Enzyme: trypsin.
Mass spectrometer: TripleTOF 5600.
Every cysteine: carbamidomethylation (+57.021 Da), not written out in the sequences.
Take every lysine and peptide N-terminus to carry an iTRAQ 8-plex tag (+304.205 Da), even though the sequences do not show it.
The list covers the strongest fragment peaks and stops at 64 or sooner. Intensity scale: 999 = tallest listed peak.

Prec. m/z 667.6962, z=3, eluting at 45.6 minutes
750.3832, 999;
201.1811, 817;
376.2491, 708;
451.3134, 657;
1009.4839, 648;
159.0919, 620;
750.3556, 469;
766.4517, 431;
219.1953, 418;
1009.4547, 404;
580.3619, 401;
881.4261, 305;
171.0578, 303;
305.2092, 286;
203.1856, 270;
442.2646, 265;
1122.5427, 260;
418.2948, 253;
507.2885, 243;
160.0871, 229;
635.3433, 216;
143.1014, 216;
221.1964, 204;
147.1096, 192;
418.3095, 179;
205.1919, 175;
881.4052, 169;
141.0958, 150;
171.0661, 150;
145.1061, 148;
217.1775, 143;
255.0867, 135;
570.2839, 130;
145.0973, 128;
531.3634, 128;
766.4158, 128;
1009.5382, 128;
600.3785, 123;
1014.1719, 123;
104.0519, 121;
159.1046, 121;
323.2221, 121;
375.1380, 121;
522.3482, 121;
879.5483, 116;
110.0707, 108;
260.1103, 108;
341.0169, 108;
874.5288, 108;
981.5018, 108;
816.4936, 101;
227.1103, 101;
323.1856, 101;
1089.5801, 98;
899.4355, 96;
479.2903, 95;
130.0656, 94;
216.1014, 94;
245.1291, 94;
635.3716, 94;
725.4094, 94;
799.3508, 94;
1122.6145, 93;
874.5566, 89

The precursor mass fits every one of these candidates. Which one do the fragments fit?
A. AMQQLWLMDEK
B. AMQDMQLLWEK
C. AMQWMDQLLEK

B, AMQDMQLLWEK. Ion types: b and y; matched: 5 for A, 10 for B and 5 for C.

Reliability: near certain
Annotated peaks: 104.05 imm M, 159.09 imm W, 376.25 b1, 451.31 y1, 479.29 a2, 507.29 b2, 580.36 y2, 635.34 b3, 750.38 b4, 766.45 y3, 881.43 b5, 1009.48 b6, 1122.54 b7